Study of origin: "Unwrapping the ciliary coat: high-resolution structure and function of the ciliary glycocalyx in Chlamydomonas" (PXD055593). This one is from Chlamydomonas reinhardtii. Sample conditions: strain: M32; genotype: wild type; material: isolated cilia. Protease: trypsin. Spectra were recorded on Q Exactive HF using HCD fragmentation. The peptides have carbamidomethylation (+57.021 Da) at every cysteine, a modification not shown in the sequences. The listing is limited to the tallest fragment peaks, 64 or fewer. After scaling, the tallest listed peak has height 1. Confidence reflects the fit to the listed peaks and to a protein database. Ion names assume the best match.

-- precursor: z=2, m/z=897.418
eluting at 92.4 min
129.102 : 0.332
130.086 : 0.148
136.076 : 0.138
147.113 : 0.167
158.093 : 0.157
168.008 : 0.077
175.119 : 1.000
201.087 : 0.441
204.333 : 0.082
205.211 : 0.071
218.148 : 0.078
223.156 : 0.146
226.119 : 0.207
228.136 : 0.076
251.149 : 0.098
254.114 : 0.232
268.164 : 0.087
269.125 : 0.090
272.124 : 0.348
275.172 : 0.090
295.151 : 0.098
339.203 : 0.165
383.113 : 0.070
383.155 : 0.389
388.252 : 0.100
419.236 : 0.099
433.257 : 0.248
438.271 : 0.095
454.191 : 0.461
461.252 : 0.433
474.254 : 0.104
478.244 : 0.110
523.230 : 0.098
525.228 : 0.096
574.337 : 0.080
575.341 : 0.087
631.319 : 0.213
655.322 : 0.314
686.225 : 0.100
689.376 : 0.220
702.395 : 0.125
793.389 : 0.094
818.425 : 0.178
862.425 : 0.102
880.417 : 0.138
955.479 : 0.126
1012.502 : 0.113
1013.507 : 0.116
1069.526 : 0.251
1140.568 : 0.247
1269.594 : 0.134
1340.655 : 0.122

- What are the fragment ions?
  y(1) (175.12); y(3) (419.24); y(7) (689.38); y(8) (818.43); y(9) (955.48); y(9)++ (478.24); y(10) (1012.50); y(11) (1069.53); y(12) (1140.57); y(13) (1269.59); y(14) (1340.66); b(3) (254.11); b(4) (383.16); b(5) (454.19); b(6) (525.23); y(1)-NH3 (158.09); a(3) (226.12); int. AE (201.09); int. AAE (272.12); y(10) iso1 (1013.51)

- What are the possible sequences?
  #1 [Gln->pyro-Glu]-QAAEAAEAGGHEAAAGMLR	confident, 99%

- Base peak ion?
  You are looking at y(1) at m/z 175.119, which corresponds to the last residue (R), charge 1+.

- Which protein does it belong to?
  DUF924 domain-containing protein (CHLRE_07g329650v5, A0A2K3DJU8), residues 150 to 168.